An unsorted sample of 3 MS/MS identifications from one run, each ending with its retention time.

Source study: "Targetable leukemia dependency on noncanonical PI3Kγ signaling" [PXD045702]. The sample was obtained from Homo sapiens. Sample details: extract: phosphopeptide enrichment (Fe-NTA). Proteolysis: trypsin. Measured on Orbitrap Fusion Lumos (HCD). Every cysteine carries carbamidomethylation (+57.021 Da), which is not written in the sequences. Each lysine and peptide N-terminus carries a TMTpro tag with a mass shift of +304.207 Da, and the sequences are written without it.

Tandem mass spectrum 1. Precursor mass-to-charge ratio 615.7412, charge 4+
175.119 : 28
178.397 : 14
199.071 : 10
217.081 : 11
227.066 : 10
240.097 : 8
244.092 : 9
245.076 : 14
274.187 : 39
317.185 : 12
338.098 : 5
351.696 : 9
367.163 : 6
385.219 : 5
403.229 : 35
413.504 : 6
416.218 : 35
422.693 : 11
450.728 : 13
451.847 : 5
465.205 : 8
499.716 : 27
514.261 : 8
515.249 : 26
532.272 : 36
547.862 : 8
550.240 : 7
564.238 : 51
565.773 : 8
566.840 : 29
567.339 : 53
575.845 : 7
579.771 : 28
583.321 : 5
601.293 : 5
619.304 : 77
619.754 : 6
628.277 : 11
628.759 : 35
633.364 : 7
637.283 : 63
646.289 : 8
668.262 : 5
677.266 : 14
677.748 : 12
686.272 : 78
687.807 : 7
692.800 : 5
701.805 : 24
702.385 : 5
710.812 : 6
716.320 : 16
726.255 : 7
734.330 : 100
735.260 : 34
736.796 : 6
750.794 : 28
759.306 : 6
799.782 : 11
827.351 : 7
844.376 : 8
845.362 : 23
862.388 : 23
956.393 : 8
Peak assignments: {"175.119": "y1", "274.187": "y2", "403.229": "y3", "532.272": "y4", "619.304": "y5", "734.330": "y6", "862.388": "y7", "633.364": "b3", "317.185": "b3(2+)", "465.205": "b5(2+)", "677.748": "b8(2+)", "735.260": "b9(2+)", "799.782": "b10(2+)", "385.219": "y3-H2O", "514.261": "y4-H2O", "515.249": "y4-NH3", "601.293": "y5-H2O", "716.320": "y6-H2O", "844.376": "y7-H2O", "845.362": "y7-NH3", "422.693": "y7-H2O(2+)", "702.385": "b4-H3PO4", "351.696": "b4-H3PO4(2+)", "416.218": "b5-H3PO4(2+)", "499.716": "b6-H3PO4(2+)", "564.238": "b7-H3PO4(2+)", "628.759": "b8-H3PO4(2+)", "686.272": "b9-H3PO4(2+)", "726.255": "b9-H2O(2+)", "750.794": "b10-H3PO4(2+)", "199.071": "int(SE-H2O)", "217.081": "int(SE)", "227.066": "int(ED-H2O)", "244.092": "int(QD)", "245.076": "int(ED)"}
Top hit: RGDS(+79.97)ES(+79.97)EEDEQDSEEVR
Est. probability: 99%
Alternatives: none
Recorded at 12.4 min

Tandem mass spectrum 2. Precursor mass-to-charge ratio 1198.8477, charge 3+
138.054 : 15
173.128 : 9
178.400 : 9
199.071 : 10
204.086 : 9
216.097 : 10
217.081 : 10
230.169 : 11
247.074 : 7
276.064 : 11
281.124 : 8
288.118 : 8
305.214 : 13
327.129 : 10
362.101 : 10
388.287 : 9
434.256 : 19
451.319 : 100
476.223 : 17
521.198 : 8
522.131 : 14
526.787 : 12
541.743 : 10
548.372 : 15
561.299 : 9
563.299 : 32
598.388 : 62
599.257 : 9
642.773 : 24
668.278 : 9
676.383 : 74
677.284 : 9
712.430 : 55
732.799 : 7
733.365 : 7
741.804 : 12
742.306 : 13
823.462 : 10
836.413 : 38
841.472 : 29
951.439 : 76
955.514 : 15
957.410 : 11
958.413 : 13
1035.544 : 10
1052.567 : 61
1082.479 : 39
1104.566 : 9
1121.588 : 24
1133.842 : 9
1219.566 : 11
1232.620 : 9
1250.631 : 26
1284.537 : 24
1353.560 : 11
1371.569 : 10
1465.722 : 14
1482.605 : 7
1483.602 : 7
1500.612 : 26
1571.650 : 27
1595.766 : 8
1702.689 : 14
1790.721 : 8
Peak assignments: {"451.319": "y1", "598.388": "y2", "712.430": "y3", "841.472": "y4", "955.514": "y5", "1052.567": "y6", "526.787": "y6(2+)", "1219.566": "y7", "434.256": "b1", "563.299": "b2", "676.383": "b3", "836.413": "b4", "951.439": "b5", "1082.479": "b6", "1284.537": "b8", "1371.569": "b9", "1500.612": "b10", "1571.650": "b11", "1702.689": "b12", "823.462": "y4-H2O", "1035.544": "y6-NH3", "1121.588": "y7-H3PO4", "561.299": "y7-H3PO4(2+)", "1250.631": "y8-H3PO4", "1465.722": "y10-H3PO4", "733.365": "y10-H3PO4(2+)", "1353.560": "b9-H2O", "1482.605": "b10-H2O", "199.071": "int(SE-H2O)", "216.097": "int(SQ)", "217.081": "int(SE)", "247.074": "int(DM)", "276.064": "int(CD)", "288.118": "int(SEA)", "362.101": "int(DMD)", "522.131": "int(CDMD)", "305.214": "whole tag", "1483.602": "b10-H2O+i"}
Top hit: EEICDMDSSEAMSLESQES(+79.97)PNENFK
Est. probability: 90%
Alternatives: none
Recorded at 76.8 min

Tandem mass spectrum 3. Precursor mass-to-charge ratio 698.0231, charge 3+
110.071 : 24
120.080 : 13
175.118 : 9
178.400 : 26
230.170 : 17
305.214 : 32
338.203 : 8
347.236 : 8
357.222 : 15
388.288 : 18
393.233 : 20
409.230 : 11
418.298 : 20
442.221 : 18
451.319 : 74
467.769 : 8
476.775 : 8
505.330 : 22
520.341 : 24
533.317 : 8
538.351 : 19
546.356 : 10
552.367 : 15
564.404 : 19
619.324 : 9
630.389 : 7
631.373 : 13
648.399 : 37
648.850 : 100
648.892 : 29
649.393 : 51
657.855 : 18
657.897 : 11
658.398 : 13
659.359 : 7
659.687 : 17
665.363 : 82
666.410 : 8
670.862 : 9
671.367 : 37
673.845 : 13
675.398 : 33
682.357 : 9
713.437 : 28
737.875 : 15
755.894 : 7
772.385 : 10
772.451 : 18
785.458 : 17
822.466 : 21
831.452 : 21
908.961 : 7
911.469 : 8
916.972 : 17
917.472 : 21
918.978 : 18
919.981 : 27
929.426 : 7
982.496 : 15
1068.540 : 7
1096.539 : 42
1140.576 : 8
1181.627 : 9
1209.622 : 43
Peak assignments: {"451.319": "y1", "442.221": "y4(2+)", "418.298": "b1", "546.356": "b2", "675.398": "b3", "822.466": "b4", "982.496": "b5", "1096.539": "b6", "1209.622": "b7", "673.845": "b8(2+)", "737.875": "b9(2+)", "520.341": "y2-H3PO4", "648.399": "y3-H3PO4", "785.458": "y4-H3PO4", "393.233": "y4-H3PO4(2+)", "772.385": "b10-H3PO4(2+)", "1068.540": "a6", "1181.627": "a7", "665.363": "parent-H3PO4(3+)", "110.071": "imm. H", "120.080": "imm. F", "305.214": "whole tag"}
Top hit: IQEFCNLHQS(+79.97)K
Est. probability: 99%
Alternatives: none
Recorded at 51.9 min